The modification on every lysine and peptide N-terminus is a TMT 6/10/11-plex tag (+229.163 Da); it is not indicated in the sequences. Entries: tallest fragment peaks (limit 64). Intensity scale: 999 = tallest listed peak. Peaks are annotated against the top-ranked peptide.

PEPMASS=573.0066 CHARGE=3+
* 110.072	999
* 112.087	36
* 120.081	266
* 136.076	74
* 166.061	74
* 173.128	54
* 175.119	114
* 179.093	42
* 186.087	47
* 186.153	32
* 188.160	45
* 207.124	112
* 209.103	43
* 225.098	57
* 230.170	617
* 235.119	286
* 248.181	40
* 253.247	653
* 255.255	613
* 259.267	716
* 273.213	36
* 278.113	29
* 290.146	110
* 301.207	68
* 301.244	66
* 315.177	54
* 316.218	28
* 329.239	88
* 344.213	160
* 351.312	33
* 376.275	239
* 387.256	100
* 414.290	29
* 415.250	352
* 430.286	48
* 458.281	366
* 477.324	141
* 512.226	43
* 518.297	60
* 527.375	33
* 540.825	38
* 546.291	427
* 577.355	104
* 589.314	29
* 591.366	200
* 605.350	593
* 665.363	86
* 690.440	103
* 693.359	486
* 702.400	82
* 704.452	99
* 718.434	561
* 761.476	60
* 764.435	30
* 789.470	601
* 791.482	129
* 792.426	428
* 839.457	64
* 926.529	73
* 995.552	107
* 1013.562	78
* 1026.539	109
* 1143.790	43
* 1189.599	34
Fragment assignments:
376.275 → y1
477.324 → y2
591.366 → y3
704.452 → y4
791.482 → y5
329.239 → b1
458.281 → b2
605.350 → b3
718.434 → b4
789.470 → b5
926.529 → b6
1013.562 → b7
344.213 → y4-NH3^2+
995.552 → b7-H2O
301.244 → a1
430.286 → a2
577.355 → a3
690.440 → a4
761.476 → a5
209.103 → internal AH
225.098 → internal HS
110.072 → imm(H)
120.081 → imm(F)
230.170 → tag ion
Suggested sequence: VEFLAHSLNTK
Estimated confidence: 99%
Mods: only the fixed ones | Molecular formula: C73[13C]8H131N17[15N]2O21 | Precursor mass error: +0.2 ppm | Explained intensity: 50% | Cleavages seen: 10 of 10 | Observed mass: 1715.998 Da

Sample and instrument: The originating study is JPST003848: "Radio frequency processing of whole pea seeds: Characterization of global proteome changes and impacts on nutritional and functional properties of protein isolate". Species: Lathyrus oleraceus subsp. oleraceus. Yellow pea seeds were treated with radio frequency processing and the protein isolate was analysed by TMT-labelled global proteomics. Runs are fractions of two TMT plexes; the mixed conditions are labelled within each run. Recorded for this sample: material: seed protein isolate. Proteolysis was carried out with trypsin. The instrument used was Q Exactive.